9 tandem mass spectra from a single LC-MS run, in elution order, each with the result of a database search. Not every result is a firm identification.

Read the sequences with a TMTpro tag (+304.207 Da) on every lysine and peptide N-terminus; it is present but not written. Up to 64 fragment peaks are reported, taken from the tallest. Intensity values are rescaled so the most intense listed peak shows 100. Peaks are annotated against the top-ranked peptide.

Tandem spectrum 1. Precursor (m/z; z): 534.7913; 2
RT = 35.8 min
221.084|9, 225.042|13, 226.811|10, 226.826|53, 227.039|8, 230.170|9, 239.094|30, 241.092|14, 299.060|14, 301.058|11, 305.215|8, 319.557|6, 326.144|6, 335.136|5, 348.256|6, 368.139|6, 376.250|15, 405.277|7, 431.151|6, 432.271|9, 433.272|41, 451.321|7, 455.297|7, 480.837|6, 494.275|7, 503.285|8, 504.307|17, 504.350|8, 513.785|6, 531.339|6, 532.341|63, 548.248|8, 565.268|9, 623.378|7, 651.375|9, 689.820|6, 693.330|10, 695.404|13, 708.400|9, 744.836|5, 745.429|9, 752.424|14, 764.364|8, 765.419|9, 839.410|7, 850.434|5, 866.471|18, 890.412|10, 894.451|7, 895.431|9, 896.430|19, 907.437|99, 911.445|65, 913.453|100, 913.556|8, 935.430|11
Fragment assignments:
ion	m/z
a6	866.47
b2	504.31
b1	376.25
y6	693.33
y5	565.27
b5	765.42
b3	651.38
b4	708.40
cleaved tag	305.22
y5-NH3	548.25
a3	623.38
b6	894.45
a1	348.26
Putative IDs: {"AQFGGQ(+0.98)R": "85%", "something unlisted": "15%"}
Precursor error: -0.4 ppm; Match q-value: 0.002; Protein: DNA-directed RNA polymerase subunit beta (rpoB, Q6MJ09); Order not shown by the fragments: none

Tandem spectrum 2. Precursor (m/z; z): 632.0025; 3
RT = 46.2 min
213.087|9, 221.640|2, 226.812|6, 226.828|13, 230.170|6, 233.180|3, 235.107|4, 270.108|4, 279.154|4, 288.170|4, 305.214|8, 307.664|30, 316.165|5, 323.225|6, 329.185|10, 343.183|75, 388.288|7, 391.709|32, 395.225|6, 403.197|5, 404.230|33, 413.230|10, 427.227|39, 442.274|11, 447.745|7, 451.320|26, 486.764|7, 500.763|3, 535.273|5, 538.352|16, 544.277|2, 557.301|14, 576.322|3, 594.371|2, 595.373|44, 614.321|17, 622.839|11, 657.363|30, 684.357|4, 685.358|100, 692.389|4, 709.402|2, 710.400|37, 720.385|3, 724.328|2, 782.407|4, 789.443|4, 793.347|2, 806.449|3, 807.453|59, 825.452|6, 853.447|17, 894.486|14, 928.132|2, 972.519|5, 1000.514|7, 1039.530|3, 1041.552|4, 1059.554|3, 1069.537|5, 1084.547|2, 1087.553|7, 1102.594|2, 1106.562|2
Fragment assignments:
ion	m/z
b4	685.36
b4 2+	343.18
y5	807.45
y3	595.37
b6 2+	427.23
y4	710.40
y5 2+	404.23
b5 2+	391.71
b3 2+	307.66
a4	657.36
y1	451.32
b6	853.45
b3	614.32
y2	538.35
y6	894.49
b2	557.30
b1	442.27
int. PD	213.09
cleaved tag	305.21
b8	1087.55
b7	1000.51
y6 2+	447.75
a6	825.45
y5-H2O 2+	395.23
b8-H2O	1069.54
int. PAF	316.17
a7	972.52
b8-H2O 2+	535.27
int. PAFS	403.20
b2 2+	279.15
y7	1041.55
y4-H2O	692.39
y5-H2O	789.44
int. FS	235.11
b5	782.41
int. PDG	270.11
a8	1059.55
b7 2+	500.76
b8 2+	544.28
b1 2+	221.64
Putative IDs: {"HN(+0.98)GAPAFSPDGSK": "99%"}
Precursor error: -1.1 ppm; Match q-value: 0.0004; Order not shown by the fragments: none

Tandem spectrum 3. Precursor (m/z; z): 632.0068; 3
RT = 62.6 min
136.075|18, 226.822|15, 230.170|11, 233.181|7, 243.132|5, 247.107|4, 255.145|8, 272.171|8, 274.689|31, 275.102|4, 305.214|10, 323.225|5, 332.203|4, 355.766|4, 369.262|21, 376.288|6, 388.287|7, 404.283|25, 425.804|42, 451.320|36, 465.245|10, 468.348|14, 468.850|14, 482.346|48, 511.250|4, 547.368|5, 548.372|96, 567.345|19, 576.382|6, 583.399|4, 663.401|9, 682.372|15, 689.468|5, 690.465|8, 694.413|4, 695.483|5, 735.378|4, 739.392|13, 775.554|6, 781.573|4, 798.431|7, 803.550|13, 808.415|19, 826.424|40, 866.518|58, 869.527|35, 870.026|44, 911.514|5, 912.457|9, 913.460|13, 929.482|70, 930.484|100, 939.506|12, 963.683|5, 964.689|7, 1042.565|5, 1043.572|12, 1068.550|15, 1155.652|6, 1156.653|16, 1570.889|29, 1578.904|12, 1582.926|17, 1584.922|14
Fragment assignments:
ion	m/z
y2	548.37
b5	826.42
y1	451.32
y2 2+	274.69
b1	404.28
b2	567.35
b5-H2O	808.42
imm. Y	136.08
b7	1068.55
b3	682.37
b4	739.39
b6	939.51
cleaved tag	305.21
y3	663.40
a5	798.43
a1	376.29
a6	911.51
y3 2+	332.20
Putative IDs: {"VYN(+0.98)GSLEYDPK": "99%"}
Precursor error: -1.6 ppm; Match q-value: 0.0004; Protein: Endonuclease MutS2 (mutS, Q6MNH7); Order not shown by the fragments: none

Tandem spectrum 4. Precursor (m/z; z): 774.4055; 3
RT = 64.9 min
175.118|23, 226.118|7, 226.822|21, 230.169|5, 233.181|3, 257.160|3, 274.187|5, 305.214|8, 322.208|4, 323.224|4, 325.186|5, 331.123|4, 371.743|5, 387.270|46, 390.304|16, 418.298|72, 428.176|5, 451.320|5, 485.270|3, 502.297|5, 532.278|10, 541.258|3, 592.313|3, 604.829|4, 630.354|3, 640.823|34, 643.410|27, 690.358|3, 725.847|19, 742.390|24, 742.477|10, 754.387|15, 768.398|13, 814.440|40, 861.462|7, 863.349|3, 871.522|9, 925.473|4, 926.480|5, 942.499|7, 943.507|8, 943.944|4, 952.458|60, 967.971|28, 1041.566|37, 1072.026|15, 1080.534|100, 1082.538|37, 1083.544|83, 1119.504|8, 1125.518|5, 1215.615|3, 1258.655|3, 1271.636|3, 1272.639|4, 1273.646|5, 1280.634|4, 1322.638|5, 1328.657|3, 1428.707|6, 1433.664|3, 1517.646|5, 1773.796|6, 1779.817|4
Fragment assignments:
ion	m/z
b1	418.30
y18 2+	952.46
y3	387.27
y7	814.44
y9	1041.57
b3	643.41
y1	175.12
a1	390.30
prec-H2O 3+	768.40
b4	742.48
y8 isotope	943.51
cleaved tag	305.21
int. PQ	226.12
y8	942.50
y14	1428.71
int. PSQD	428.18
y4	502.30
y2	274.19
int. PQV	325.19
y8-NH3	925.47
y18-NH3 2+	943.94
int. SQD	331.12
b10	1280.63
y5	630.35
y4-NH3	485.27
y2-NH3	257.16
int. PSQDL	541.26
Putative IDs: {"LPQVEGTGGDVQPSQDLVR + a sodium ion in place of a proton (+21.982 Da) (site open)": "90%"}

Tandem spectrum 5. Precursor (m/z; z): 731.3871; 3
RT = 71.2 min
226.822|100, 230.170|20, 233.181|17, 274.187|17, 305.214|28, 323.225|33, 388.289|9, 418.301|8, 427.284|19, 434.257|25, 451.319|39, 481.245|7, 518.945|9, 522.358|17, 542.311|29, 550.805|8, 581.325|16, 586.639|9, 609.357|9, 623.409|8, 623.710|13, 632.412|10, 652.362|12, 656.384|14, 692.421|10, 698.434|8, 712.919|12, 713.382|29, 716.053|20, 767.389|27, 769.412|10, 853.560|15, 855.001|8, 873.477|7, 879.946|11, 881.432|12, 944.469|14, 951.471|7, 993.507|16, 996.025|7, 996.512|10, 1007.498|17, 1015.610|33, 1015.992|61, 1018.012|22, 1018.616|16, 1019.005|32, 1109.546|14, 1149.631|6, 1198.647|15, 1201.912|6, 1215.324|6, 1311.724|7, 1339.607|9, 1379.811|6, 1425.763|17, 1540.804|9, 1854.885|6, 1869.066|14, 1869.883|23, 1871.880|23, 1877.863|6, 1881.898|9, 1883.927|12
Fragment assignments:
ion	m/z
y6 2+	542.31
y9 2+	713.38
cleaved tag	305.21
b4	767.39
b1	434.26
y4 2+	427.28
y2	274.19
y9	1425.76
b2	581.33
y4	853.56
y7	1198.65
b7	1109.55
b5	881.43
b3	652.36
y12 2+	879.95
b9	1339.61
y10	1540.80
y8	1311.72
b11-NH3 2+	951.47
Putative IDs: {"EFADNLDS(+27.99)DFKVR": "90%"}
Precursor error: -0.5 ppm; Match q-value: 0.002; Order not shown by the fragments: S8-D9, F10-K11, V12-R13

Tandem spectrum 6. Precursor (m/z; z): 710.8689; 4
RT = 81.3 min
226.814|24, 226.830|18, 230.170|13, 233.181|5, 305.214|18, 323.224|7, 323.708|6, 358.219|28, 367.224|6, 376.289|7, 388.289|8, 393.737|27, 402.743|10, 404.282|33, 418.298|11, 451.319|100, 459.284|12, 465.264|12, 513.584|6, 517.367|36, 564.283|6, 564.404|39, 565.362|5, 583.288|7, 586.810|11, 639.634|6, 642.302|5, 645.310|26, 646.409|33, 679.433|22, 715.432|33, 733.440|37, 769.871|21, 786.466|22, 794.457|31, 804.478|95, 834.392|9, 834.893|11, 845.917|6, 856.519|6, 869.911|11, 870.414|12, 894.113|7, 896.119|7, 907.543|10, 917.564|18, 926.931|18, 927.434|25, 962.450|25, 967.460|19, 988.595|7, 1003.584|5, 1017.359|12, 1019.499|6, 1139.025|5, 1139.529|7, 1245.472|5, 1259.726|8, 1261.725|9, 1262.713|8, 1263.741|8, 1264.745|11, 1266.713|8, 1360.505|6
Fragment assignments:
ion	m/z
y1	451.32
b5	804.48
y2	564.40
b4	733.44
b2	517.37
b4-H2O	715.43
b1	404.28
b3	646.41
y4	794.46
y14 2+ isotope	927.43
y15 2+	962.45
b5-H2O	786.47
y3	679.43
y11 2+	769.87
b16 2+	967.46
cleaved tag	305.21
y14 2+	926.93
b6	917.56
y13 2+ isotope	870.41
y12 2+ isotope	834.89
y13 2+	869.91
y5	907.54
y12 2+	834.39
b7	988.60
b19 2+ isotope	1139.53
a1	376.29
y11 3+	513.58
b13 2+	845.92
b19 2+	1139.03
Putative IDs: {"VLESAIANAEHNDGADIDDLK and a sodium ion in place of a proton (+21.982 Da), position not fixed by the fragments": "90%"}

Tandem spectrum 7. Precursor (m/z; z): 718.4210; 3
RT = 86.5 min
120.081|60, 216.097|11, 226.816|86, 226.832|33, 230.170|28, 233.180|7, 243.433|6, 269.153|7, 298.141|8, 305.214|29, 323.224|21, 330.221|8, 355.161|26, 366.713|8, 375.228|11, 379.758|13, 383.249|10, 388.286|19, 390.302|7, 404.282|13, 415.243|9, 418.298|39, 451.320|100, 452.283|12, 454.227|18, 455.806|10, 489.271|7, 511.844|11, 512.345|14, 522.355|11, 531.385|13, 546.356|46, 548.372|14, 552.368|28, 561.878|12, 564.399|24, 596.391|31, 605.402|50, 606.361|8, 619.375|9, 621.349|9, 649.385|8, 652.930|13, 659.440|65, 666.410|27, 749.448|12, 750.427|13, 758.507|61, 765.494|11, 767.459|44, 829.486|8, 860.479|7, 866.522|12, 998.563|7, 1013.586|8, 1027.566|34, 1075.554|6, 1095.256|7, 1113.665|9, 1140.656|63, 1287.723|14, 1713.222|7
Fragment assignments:
ion	m/z
y1	451.32
b3	659.44
b8	1140.66
b4	758.51
imm. F	120.08
b2	546.36
y4	767.46
b1	418.30
b7	1027.57
cleaved tag	305.21
y2	552.37
y3	666.41
b9	1287.72
y4-NH3	750.43
y5	866.52
y4-H2O	749.45
y4-H2O 2+	375.23
int. TN	216.10
y8 2+	621.35
y3-NH3	649.39
y6	1013.59
a1	390.30
Putative IDs: {"IQLVGD(-18.01)DLFVTNTK": "45%", "IQLVGDD(-18.01)LFVTNTK": "40%"}
The fragments leave the site open.

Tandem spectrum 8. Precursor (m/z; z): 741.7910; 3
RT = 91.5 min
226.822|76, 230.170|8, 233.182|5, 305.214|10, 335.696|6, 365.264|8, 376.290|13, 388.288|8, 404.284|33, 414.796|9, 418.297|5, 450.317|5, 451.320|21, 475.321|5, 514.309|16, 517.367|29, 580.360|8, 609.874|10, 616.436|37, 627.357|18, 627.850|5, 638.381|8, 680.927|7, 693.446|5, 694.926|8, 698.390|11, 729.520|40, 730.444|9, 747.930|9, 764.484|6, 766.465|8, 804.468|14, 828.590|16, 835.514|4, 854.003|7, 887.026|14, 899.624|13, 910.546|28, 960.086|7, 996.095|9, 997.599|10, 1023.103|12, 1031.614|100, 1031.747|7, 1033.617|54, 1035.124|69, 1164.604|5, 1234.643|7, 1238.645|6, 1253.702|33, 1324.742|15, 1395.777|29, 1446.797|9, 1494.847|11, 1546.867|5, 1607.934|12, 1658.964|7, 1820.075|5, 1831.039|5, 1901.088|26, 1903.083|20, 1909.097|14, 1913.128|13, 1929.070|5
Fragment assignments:
ion	m/z
b4	729.52
b3	616.44
y9	1253.70
b1	404.28
b2	517.37
y11	1395.78
y15 2+	910.55
y1	451.32
y9 2+	627.36
b5	828.59
y10	1324.74
y13 2+	804.47
b6	899.62
a1	376.29
y13	1607.93
y11 2+	698.39
y12	1494.85
cleaved tag	305.21
y12 2+	747.93
y2	580.36
y14 2+	854.00
y4	764.48
y3	693.45
y15	1820.08
y5	835.51
Putative IDs: {"VLVLVAAPEGIAALEK with a sodium ion in place of a proton (+21.982 Da) (unlocalised)": "90%"}

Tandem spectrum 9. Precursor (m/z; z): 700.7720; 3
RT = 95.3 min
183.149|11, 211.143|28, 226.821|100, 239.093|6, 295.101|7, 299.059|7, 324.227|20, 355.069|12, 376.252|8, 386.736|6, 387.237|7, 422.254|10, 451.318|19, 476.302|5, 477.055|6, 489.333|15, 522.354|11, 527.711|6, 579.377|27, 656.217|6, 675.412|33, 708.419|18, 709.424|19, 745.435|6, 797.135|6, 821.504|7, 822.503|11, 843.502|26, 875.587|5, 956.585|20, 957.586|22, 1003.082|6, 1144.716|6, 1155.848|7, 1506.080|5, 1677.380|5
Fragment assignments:
ion	m/z
b3	675.41
y3	579.38
b5	843.50
b6 isotope	957.59
int. IPL	324.23
b6	956.59
y1	451.32
y4	708.42
b2	489.33
y2	522.35
b1	376.25
y5	821.50
y8	1144.72
Putative IDs: {"AIWPAIPLLIEGAK": "99%"}
Precursor error: -3.0 ppm; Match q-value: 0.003; Order not shown by the fragments: P4-A5, P7-L9

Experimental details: Proteolytic enzyme: trypsin. For these measurements the instrument was Orbitrap Fusion Lumos.